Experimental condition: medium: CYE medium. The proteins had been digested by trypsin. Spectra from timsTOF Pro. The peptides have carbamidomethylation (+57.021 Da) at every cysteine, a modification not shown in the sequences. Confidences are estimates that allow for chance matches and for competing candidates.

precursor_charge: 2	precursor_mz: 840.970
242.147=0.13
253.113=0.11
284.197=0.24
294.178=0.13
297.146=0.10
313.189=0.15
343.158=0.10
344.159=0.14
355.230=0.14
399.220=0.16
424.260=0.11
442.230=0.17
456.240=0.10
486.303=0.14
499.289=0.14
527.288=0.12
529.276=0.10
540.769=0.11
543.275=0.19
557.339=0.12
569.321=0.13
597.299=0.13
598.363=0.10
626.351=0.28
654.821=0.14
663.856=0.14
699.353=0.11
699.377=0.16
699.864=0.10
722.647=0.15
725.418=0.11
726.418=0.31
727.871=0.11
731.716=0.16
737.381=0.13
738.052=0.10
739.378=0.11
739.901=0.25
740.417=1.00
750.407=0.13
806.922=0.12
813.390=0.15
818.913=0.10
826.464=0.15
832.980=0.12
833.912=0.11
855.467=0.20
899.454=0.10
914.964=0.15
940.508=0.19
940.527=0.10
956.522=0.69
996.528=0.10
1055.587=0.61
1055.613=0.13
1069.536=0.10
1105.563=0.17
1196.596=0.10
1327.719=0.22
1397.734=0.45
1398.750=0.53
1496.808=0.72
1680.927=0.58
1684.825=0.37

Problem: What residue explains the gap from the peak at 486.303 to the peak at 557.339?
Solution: The gap comes to 71.036. The residue that fits is alanine (A), residue mass 71.037.

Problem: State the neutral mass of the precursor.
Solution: Taking the proton mass 1.00728 off the m/z and then multiplying by 2 gives 1679.925 Da.

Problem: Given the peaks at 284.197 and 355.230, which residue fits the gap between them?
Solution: A gap of 71.033 fits alanine (A), residue mass 71.037.

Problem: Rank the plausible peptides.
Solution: {"AIVAN(deam)GVVTNPSATLPR": "high, 95%"}

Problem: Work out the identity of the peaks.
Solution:
284.197 → b3
355.230 → b4
486.303 → y4
499.289 → a6
527.288 → b6
557.339 → y5
569.321 → y11-NH3 2+
626.351 → b7
663.856 → y13 2+
699.377 → y14 2+
725.418 → b8
739.901 → y15-H2O 2+
826.464 → b9
855.467 → y8
940.508 → b10
956.522 → y9
1055.587 → y10
1397.734 → y14
1398.750 → y14 iso1
1496.808 → y15
1680.927 → precursor

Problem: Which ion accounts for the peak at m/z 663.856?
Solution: The ion at m/z 663.856 is y13 2+, corresponding to the last 13 residues (NGVVTNPSATLPR), charge 2+.

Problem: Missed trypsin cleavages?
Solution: No missed cleavages.

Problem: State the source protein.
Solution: TonB-linked outer membrane protein, SusC/RagA family (SAMN05444388_11728, A0A1M5VF23), residues 888 to 904.